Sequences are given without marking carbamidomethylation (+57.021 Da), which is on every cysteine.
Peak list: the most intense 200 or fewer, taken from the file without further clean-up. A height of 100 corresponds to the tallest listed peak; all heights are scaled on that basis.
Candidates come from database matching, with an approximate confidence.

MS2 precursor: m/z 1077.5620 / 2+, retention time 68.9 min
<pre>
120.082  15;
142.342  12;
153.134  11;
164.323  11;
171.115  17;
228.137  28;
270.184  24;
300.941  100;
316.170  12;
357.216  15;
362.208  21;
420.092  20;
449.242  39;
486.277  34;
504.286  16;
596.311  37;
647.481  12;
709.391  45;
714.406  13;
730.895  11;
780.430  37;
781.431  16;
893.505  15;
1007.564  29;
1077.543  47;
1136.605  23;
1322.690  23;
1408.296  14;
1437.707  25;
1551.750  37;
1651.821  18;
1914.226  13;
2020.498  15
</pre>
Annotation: 362.208 -> y3, 449.242 -> y4, 596.311 -> y5, 709.391 -> y6, 780.430 -> y7, 893.505 -> y8, 1007.564 -> y9, 1136.605 -> y10, 1322.690 -> y11, 1437.707 -> y12, 1551.750 -> y13, 171.115 -> b2, 270.184 -> b3, 357.216 -> b4, 504.286 -> b5, 486.277 -> b5-H2O, 228.137 -> NL internal, 120.082 -> imm(F), 781.431 -> y7 iso1
Proposed peptide: GLVSFVNDWENLALFSSQK, probability 99%
Calculated monoisotopic mass: 2153.0793 Da
Precursor mass error: +14.0 ppm
Explained intensity: 62%
Cleavages seen: 15 of 18
From protein: Putative 2-succinyl-6-hydroxy-2,4-cyclohexadiene-1-carboxylate synthase (menH, A0A7Z8CZD5)
Position in protein: 150-168
Organism: Carnobacterium divergens
Observed mass: 2153.109 Da
Stretches of unproven order: G1-L2, S17-K19

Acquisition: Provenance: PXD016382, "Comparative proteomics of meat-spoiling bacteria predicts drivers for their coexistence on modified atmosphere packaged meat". Experimental condition: material: bacterial cells; medium: meat simulation medium; time: exponential growth phase. The proteins underwent trypsin digestion. Instrument used: Q Exactive HF-X. Fragmentation used: HCD.